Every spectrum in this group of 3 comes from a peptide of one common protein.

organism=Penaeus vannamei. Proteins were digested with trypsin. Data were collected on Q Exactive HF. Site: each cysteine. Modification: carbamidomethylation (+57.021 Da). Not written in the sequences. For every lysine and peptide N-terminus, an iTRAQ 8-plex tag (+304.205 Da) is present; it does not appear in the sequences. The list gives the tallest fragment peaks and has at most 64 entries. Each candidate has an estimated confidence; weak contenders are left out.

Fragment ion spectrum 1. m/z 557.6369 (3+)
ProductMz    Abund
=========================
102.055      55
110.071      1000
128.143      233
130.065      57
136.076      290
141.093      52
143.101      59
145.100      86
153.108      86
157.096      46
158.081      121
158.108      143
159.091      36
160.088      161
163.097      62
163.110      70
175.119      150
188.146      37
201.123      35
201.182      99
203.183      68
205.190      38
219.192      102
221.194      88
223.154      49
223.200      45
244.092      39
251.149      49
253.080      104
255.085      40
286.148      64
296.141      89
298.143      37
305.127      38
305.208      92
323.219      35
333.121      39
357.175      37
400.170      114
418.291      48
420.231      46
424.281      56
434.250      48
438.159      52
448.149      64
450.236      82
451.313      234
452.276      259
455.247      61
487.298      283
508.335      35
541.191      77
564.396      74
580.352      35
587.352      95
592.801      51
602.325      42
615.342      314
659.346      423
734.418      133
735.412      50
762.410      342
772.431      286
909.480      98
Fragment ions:
y1 +R: 175.12
y4 +ALQ: 487.30
y5 +D: 602.33
y6 +G: 659.35
y7 +L: 772.43
y8 +H: 909.48
y8++: 455.25
b1 +F: 452.28
b2 +Y: 615.34
b3 +F: 762.41
b4++ +H: 450.24
b7++ +LGD: 592.80
y2-NH3: 286.15
a1: 424.28
a2: 587.35
a3: 734.42
internal HL-CO: 223.15
internal GDA: 244.09
internal HL: 251.15
internal LGDA: 357.18
imm H: 110.07
imm Y: 136.08
Best candidate: FYFHLGDALQR (confidence 99%)

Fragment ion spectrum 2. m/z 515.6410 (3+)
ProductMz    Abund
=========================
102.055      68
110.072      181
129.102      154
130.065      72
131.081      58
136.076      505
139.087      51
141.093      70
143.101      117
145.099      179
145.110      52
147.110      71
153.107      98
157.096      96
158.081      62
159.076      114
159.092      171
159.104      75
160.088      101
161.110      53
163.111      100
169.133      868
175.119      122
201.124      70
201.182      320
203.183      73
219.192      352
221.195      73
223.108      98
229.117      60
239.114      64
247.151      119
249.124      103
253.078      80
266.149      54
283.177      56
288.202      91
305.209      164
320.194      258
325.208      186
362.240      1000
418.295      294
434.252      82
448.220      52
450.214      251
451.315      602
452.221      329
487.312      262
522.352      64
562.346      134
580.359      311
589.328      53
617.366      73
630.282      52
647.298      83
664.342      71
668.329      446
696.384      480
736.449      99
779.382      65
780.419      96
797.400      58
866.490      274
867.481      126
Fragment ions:
y1 +K: 451.32
y2 +E: 580.36
y4 +GV: 736.45
b1 +L: 418.30
b3 +YD: 696.38
b5 +IG: 866.49
y2-H2O: 562.35
imm E: 102.06
imm Y: 136.08
whole tag: 305.21
Best candidate: LYDIGVEK (confidence 99%)

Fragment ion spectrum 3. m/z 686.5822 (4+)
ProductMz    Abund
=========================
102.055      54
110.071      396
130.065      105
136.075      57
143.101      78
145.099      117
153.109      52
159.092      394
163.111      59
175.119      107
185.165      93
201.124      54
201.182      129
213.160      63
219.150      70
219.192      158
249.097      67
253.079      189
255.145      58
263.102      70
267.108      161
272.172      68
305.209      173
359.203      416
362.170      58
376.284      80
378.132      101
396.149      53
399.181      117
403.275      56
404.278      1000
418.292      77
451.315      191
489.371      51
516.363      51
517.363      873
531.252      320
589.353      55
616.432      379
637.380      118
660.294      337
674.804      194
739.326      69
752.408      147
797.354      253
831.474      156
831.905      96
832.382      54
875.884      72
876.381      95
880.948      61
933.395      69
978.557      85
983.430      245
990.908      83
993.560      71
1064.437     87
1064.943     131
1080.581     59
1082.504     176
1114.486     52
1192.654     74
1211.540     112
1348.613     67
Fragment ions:
y1 +R: 175.12
y2 +P: 272.17
y3 +S: 359.20
y5 +GD: 531.25
y6 +E: 660.29
y7 +H: 797.35
y7++: 399.18
y8 +W: 983.43
y9 +V: 1082.50
y10 +E: 1211.54
y11 +H: 1348.61
y11++: 674.80
y12++ +E: 739.33
y14++ +SW: 875.88
y15++ +D: 933.40
y16++ +D: 990.91
y17++ +F: 1064.44
b1 +V: 404.28
b2 +I: 517.36
b3 +V: 616.43
b6 +FDD: 993.56
b7 +S: 1080.58
b12++: 880.95
y2-NH3: 255.15
a1: 376.28
a2: 489.37
internal IV-CO: 185.17
internal IV: 213.16
internal EH-H2O: 249.10
internal FD: 263.10
internal EH: 267.11
internal VFD: 362.17
internal FDD: 378.13
internal EHE: 396.15
imm E: 102.06
imm H: 110.07
imm W: 159.09
y14++ isotope: 876.38
y17++ isotope: 1064.94
Best candidate: VIVFDDSWEHEVWHEGDSPR (confidence 99%)

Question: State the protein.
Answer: Aspartyl/asparaginy/proline hydroxylase domain-containing protein (C7M84_010873, A0A423T303).

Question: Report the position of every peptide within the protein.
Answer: FYFHLGDALQR (191-201), LYDIGVEK (211-218), VIVFDDSWEHEVWHEGDSPR (381-400).

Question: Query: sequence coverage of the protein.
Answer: That is 39 of 423 residues, so 9%.